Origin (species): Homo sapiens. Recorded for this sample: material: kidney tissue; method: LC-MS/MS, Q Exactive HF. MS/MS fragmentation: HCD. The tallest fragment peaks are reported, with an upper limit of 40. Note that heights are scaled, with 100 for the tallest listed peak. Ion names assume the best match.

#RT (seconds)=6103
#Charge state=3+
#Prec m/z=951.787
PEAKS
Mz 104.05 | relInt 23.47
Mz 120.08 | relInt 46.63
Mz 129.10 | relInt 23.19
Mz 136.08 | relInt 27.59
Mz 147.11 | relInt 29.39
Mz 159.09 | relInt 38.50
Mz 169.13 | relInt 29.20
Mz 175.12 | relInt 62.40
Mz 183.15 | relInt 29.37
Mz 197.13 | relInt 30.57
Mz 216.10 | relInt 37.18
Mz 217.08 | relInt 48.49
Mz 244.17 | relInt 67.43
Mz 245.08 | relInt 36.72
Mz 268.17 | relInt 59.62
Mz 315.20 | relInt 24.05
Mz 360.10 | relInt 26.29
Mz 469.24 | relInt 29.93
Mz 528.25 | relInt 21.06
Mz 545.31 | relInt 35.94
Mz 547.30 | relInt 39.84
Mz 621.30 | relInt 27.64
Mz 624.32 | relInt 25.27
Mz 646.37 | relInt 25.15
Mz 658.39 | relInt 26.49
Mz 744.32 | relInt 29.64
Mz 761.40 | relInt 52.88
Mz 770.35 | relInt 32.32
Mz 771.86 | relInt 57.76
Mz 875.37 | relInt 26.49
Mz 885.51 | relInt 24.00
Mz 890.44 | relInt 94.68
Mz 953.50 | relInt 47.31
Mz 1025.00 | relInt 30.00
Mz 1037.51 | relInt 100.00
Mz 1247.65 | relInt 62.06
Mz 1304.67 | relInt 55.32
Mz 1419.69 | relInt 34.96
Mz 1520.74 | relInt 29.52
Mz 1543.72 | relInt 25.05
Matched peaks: 104.05 = immonium M, 120.08 = immonium F, 169.13 = internal-PV-CO, 175.12 = y1, 197.13 = internal-PV, 216.10 = b2, 217.08 = internal-TD, 245.08 = internal-ED, 268.17 = internal-PVA, 528.25 = internal-PVAME, 547.30 = y4, 624.32 = y10++, 646.37 = y5, 761.40 = y6, 890.44 = y7, 1037.51 = y8, 1247.65 = y10, 1304.67 = y11, 1419.69 = y12, 1520.74 = y13
Candidate: SQASTMSIPVAMETDGPLFEDVQMLR, probability 0.90
Modified residues: none
Elemental formula: C121H197N31O42S3
Theoretical neutral mass: 2852.3395 Da
Order not shown by the fragments: S1-Q2, A3-E13, P17-L18, Q23-L25